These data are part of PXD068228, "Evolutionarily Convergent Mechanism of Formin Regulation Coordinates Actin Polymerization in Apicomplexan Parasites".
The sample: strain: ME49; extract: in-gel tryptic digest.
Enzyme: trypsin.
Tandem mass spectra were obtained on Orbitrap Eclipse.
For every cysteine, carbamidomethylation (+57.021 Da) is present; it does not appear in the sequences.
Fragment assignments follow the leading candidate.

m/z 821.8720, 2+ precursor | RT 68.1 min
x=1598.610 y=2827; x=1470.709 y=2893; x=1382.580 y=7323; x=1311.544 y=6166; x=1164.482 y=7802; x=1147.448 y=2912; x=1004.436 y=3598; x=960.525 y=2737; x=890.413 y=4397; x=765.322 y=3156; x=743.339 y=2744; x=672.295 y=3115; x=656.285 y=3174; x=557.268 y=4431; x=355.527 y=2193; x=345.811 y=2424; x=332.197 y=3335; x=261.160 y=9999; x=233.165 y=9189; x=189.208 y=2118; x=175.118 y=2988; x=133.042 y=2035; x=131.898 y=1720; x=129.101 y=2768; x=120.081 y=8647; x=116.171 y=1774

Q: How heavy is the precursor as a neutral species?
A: In daltons, 1641.729, from (m/z − 1.00728) × 2.

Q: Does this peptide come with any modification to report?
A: Negative.

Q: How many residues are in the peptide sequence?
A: Length: 14 residues.

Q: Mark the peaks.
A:
m/z 261.160: b2
m/z 233.165: a2
m/z 120.081: F immonium
m/z 1164.482: y10
m/z 1382.580: y12
m/z 1311.544: y11
m/z 557.268: y5
m/z 890.413: y8
m/z 1004.436: y9
m/z 332.197: b3
m/z 656.285: y11^2
m/z 765.322: y13^2
m/z 672.295: y6
m/z 1147.448: y10-NH3
m/z 129.101: y1-H2O
m/z 743.339: y7
m/z 133.042: C(cam) immonium

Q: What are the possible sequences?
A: {"LFAFCNFADHDSAK": "confident, 99%"}

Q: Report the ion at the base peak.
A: m/z: 261.160 | Ion: b2 | Description: the first 2 residues (LF), charge 1+

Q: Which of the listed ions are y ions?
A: y5, y6, y7, y8, y9, y10, y11, y12 and y13.

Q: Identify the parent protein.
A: Polyadenylate-binding protein (TGME49_224850, S8GEW7), residues 301 to 314.

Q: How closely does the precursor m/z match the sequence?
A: Taking 821.8696 as the calculated m/z, the error equals +3.0 ppm.